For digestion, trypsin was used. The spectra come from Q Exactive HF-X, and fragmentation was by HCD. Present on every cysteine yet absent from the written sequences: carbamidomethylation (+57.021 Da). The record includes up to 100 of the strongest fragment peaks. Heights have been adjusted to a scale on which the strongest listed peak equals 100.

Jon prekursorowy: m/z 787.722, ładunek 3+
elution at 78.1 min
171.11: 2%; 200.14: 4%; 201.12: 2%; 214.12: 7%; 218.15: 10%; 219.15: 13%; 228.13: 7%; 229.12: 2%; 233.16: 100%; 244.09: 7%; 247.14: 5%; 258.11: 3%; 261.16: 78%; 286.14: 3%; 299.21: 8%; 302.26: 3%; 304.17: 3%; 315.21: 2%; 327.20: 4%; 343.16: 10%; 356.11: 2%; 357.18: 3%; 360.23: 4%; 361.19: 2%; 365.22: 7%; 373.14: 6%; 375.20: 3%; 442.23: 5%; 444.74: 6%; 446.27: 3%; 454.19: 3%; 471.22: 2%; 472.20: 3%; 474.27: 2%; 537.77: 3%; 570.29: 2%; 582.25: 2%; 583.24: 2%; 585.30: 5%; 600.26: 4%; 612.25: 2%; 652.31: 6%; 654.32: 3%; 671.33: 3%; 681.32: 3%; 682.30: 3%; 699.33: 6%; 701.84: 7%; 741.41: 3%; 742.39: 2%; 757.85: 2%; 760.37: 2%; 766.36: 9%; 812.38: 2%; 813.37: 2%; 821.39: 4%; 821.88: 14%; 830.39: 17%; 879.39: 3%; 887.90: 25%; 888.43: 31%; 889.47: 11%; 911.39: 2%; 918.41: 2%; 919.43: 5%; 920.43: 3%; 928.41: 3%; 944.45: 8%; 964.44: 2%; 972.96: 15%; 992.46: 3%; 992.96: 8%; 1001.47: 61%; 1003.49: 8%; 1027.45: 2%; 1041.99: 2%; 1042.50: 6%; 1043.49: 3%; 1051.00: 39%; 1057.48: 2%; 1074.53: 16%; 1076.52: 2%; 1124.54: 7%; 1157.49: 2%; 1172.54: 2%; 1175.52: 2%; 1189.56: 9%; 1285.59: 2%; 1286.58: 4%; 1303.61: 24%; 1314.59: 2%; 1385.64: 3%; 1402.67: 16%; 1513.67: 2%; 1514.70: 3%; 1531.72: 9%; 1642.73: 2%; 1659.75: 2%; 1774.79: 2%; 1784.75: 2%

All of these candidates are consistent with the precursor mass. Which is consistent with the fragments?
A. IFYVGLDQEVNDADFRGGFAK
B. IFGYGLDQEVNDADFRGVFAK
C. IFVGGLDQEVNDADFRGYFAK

Choice C, IFVGGLDQEVNDADFRGYFAK. b and y ions matched to peaks: 5 for A, 6 for B and 25 for C.

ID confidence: high
Identified fragments:
233.16  a2
261.16  b2
1001.47  y18^2+
1051.00  y19^2+
887.90  y15^2+
1303.61  y11
830.39  y14^2+
1074.53  y9
1402.67  y12
972.96  y17^2+
821.88  y14-NH3^2+
219.15  internal-FV-CO
343.16  internal-EVN
218.15  y2
1189.56  y10
766.36  y13^2+
1531.72  y13
992.96  y18-NH3^2+
944.45  y16^2+
1003.49  y8
365.22  y3
244.09  internal-DQ
701.84  y12^2+
214.12  internal-VN
1124.54  y20^2+
228.13  internal-GGL
444.74  y7^2+
373.14  internal-DQE
652.31  y11^2+
247.14  internal-FV
585.30  y5
821.39  y14-H2O^2+
1286.58  y11-NH3
360.23  b3
327.20  internal-VGGL
200.14  y2-H2O
357.18  internal-LDQ
879.39  y15-NH3^2+
992.46  y18-H2O^2+
1385.64  y12-NH3
472.20  internal-DQEV
258.11  internal-QE
286.14  internal-GLD
537.77  y9^2+
446.27  a5
1514.70  y13-NH3
304.17  internal-FVG
474.27  b5
171.11  internal-GL
1774.79  y15
471.22  internal-QEVN
1041.99  y19-H2O^2+
361.19  internal-FVGG
757.85  y13-NH3^2+
1285.59  y11-H2O
229.12  internal-LD
964.44  y17-NH3^2+
201.12  y2-NH3
1172.54  y10-NH3